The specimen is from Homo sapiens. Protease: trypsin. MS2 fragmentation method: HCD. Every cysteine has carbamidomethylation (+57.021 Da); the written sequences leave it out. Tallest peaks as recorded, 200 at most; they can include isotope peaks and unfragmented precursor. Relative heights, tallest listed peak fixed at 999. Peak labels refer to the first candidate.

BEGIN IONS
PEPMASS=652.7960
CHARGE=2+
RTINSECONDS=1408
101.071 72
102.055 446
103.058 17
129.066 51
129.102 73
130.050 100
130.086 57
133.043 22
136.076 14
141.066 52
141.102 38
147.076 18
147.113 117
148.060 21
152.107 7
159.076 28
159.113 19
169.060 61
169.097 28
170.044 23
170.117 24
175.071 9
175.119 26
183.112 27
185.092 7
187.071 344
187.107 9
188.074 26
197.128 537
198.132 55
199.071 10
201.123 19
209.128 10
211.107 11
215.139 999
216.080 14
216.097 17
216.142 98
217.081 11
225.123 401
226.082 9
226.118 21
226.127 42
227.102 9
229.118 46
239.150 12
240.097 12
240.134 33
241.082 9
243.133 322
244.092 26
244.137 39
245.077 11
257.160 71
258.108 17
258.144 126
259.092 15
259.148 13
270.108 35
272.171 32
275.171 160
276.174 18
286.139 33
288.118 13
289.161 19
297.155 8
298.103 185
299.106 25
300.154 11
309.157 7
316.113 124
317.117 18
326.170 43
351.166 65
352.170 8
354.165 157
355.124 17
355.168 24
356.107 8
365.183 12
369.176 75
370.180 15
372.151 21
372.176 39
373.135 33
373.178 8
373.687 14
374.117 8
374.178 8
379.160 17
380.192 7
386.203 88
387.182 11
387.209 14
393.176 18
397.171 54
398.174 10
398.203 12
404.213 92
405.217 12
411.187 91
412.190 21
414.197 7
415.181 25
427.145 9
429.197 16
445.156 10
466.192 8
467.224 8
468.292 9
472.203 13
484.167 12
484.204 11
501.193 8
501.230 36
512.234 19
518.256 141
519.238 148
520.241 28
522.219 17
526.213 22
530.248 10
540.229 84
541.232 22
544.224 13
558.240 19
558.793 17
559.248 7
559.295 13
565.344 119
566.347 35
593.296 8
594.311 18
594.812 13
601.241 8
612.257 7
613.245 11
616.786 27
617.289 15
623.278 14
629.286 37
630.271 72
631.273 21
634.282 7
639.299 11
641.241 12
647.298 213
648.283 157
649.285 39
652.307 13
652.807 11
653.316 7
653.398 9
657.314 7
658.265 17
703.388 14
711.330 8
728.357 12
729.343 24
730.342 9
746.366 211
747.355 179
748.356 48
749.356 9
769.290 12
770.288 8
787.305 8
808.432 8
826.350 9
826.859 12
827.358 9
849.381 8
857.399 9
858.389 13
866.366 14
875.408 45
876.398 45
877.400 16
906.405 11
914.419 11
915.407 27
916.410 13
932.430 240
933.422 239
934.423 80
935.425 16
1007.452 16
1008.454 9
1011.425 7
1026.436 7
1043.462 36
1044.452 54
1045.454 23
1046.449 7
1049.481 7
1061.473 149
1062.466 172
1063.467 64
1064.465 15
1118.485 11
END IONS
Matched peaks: 147.113 = y1 +K, 275.171 = y2 +Q, 404.213 = y3 +E, 519.238 = y4 +N[Deamidated], 648.283 = y5 +E, 747.355 = y6 +V, 876.398 = y7 +E, 933.422 = y8 +G, 1062.466 = y9 +E, 243.133 = b2 +EL, 372.176 = b3 +E, 429.197 = b4 +G, 558.240 = b5 +E, 657.314 = b6 +V, 129.102 = y1-H2O, 130.086 = y1-NH3, 257.160 = y2-H2O, 258.144 = y2-NH3, 386.203 = y3-H2O, 387.182 = y3-NH3, 501.230 = y4-H2O, 630.271 = y5-H2O, 729.343 = y6-H2O, 858.389 = y7-H2O, 915.407 = y8-H2O, 1044.452 = y9-H2O, 225.123 = b2-H2O, 354.165 = b3-H2O, 411.187 = b4-H2O, 540.229 = b5-H2O, 639.299 = b6-H2O, 102.055 = a1, 215.139 = a2, 530.248 = a5, 159.076 = internal EG-CO, 169.060 = internal EG-H2O, 187.071 = internal EG, 201.123 = internal EV-CO, 211.107 = internal EV-H2O, 217.081 = internal EN[Deamidated]-CO, 229.118 = internal EV, 240.097 = internal EQ-H2O, 245.077 = internal EN[Deamidated], 258.108 = internal EQ, 286.139 = internal GEV, 298.103 = internal EGE-H2O, 300.154 = internal LEG, 316.113 = internal EGE, 355.124 = internal N[Deamidated]EQ-H2O, 356.107 = internal EN[Deamidated]E-H2O, 373.135 = internal N[Deamidated]EQ, 374.117 = internal EN[Deamidated]E, 415.181 = internal EGEV, 101.071 = imm(Q), 103.058 = a1 isotope, 188.074 = internal EG isotope, 216.142 = a2 isotope, 226.127 = b2-H2O isotope, 244.137 = b2 isotope, 259.148 = y2-NH3 isotope, 276.174 = y2 isotope, 299.106 = internal EGE-H2O isotope, 317.117 = internal EGE isotope, 355.168 = b3-H2O isotope, 373.178 = b3 isotope, 387.209 = y3-H2O isotope, 405.217 = y3 isotope, 412.190 = b4-H2O isotope, 520.241 = y4 isotope, 541.232 = b5-H2O isotope, 559.248 = b5 isotope, 631.273 = y5-H2O isotope, 649.285 = y5 isotope, 730.342 = y6-H2O isotope, 748.356 = y6 isotope, 749.356 = y6 2nd isotope, 877.400 = y7 isotope, 916.410 = y8-H2O isotope, 934.423 = y8 isotope, 935.425 = y8 2nd isotope, 1045.454 = y9-H2O isotope, 1046.449 = y9-H2O 2nd isotope, 1063.467 = y9 isotope, 1064.465 = y9 2nd isotope
Leading candidate: ELEGEVEN[Deamidated]EQK
Certainty: low, 50%
Next best: ELEGEVENEQK as its M+1 isotope [low, 50%]
The 1 Da shift has two readings: isotope or deamidation.
Species: Homo sapiens